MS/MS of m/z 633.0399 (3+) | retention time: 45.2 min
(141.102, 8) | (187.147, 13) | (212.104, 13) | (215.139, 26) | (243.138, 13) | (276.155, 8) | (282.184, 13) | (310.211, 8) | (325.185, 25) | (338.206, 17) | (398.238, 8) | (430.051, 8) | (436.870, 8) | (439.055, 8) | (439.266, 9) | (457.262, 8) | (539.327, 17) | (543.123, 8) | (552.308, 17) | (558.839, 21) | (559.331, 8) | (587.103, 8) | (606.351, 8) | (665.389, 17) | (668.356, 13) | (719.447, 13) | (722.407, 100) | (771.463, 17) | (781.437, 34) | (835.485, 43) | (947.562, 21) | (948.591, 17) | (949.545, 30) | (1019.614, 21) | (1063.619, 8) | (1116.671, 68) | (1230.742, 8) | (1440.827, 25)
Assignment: ELLTPNLPAIIGLYLEK, probability 99%
PTMs: none
Theoretical neutral mass: 1896.0972 Da
Mass error: +0.4 ppm
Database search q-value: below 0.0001
Neutral mass: 1896.098 Da
Stretches of unproven order: E1-L2, P5-N6, Y14-L15, E16-K17
Peaks accounted for:
y2 276.155
y4 552.308
y5 665.389
y6 722.407
y7 835.485
y8 948.591
y9 1019.614
y10 1116.671
y10++ 558.839
y13 1440.827
y14++ 771.463
b2 243.138
b4 457.262
b6 668.356
b7 781.437
b9 949.545
b3-H2O 338.206
a2 215.139
int PN 212.104
int LPA 282.184
int PNL 325.185

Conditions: Recorded for this sample: organism: Schwanniomyces etchellsii; strain: CECT 11406; material: yeast cells. Cleaved with trypsin. The experiment used TripleTOF 6600+ as its mass spectrometer.